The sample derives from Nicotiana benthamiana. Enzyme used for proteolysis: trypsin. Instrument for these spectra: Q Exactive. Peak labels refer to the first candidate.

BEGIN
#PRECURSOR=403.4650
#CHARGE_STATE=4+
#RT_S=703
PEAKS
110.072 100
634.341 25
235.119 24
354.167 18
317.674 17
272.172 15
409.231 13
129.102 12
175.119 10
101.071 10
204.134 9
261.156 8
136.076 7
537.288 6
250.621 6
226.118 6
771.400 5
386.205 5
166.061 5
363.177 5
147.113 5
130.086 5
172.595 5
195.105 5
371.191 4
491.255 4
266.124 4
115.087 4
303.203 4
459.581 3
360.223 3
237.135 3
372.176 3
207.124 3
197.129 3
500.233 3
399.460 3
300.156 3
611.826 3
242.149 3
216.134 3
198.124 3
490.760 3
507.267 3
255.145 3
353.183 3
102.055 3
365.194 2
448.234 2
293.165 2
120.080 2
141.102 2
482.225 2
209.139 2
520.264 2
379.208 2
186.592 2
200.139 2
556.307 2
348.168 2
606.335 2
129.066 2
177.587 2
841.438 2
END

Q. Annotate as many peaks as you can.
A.
imm(Q): 101.07
imm(H): 110.07
y1: 175.12
b3-18^2+: 177.59
b3^2+: 186.59
int(PQ-28): 198.12
a2: 207.12
int(VH-28): 209.14
int(PQ): 226.12
b2: 235.12
int(VH): 237.14
int(QI): 242.15
b4^2+: 250.62
y2-17: 255.15
int(HQ): 266.12
y2: 272.17
y5^2+: 317.67
b3-18: 354.17
int(PHQ): 363.18
int(QVH): 365.19
b6^2+: 371.19
b3: 372.18
int(HQI): 379.21
y6^2+: 386.21
y3: 409.23
y11^3+: 459.58
b4-18: 482.23
y8-17^2+: 491.26
b4: 500.23
int(HQIQ): 507.27
y4-17: 520.26
y4: 537.29
y9^2+: 556.31
y10-17^2+: 611.83
y5: 634.34
y6: 771.40

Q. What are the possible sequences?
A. HPHQIQVHPQHPR
Probability: 0.99
Close rivals: none close

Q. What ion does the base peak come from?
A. The annotation at m/z 110.072 is imm(H), which stands for the immonium ion of histidine.

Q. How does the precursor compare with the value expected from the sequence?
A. Since the calculated m/z is 403.4657, the error works out to -1.8 ppm.

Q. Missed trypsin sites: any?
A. Missed cleavages: none.